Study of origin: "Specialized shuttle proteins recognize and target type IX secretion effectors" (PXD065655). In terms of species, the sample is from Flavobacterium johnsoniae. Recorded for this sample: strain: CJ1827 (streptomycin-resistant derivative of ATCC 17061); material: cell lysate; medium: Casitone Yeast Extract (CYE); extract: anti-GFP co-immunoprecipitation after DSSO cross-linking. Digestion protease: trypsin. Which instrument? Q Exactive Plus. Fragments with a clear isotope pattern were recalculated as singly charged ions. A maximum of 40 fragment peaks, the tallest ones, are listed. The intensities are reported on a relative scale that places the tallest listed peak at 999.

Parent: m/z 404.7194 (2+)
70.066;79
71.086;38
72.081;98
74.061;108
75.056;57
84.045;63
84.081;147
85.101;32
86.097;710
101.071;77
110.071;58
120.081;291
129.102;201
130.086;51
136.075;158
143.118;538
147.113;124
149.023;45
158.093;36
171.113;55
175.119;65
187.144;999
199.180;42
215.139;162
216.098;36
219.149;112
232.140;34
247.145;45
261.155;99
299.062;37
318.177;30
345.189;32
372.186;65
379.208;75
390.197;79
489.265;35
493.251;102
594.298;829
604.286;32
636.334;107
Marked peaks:
- 74.061: a1
- 86.097: immonium L/I
- 120.081: immonium F
- 158.093: y1-17
- 175.119: y1
- 187.144: a2
- 215.139: b2
- 216.098: TN internal
- 232.140: y2
- 345.189: y6-18^2+
- 379.208: y3
- 493.251: y4
- 594.298: y5
Leading candidate: TLTNFGR
Certainty: confident, 99%
Could also be: none close
Modified residues: none
Formula: C35H57N11O11
Theoretical neutral mass: 807.4239 Da
Intensity explained: 58%
Cleavages seen: 5 of 6
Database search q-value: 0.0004
Organism: Flavobacterium johnsoniae
Neutral mass: 807.424 Da